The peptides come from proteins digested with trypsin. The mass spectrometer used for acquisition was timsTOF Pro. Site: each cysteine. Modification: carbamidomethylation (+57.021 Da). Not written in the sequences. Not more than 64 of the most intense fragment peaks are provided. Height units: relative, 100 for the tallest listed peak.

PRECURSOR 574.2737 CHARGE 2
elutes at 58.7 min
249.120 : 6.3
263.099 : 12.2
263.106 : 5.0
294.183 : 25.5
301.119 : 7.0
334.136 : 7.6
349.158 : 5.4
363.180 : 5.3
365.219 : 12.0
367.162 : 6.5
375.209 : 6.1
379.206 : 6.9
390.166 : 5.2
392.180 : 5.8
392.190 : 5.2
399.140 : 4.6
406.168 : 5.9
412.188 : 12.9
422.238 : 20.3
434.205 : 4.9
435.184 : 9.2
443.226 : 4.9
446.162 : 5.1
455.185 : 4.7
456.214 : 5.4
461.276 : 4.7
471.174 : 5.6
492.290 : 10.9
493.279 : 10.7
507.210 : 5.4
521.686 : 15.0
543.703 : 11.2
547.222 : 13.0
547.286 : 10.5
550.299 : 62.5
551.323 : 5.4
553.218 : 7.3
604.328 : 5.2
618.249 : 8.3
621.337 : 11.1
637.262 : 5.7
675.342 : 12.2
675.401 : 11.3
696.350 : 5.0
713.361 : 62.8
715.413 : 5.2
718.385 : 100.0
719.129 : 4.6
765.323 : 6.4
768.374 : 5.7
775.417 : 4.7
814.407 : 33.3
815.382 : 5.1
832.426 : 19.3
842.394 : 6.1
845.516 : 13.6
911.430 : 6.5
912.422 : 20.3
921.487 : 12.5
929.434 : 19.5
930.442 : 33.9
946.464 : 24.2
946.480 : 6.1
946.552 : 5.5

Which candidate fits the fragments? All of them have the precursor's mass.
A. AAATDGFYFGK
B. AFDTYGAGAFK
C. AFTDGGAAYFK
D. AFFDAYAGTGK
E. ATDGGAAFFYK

Choose B, AFDTYGAGAFK.

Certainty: firm, 99%
Assignments: 294.183 -> y2+, 365.219 -> y3+, 422.238 -> y4+, 493.279 -> y5+, 550.299 -> y6+, 713.361 -> y7+, 814.407 -> y8+, 929.434 -> y9+, 334.136 -> b3+, 435.184 -> b4+, 911.430 -> y9-H2O+, 912.422 -> y9-NH3+, 456.214 -> y9-H2O++, 637.262 -> b6-H2O+, 765.323 -> b8-H2O+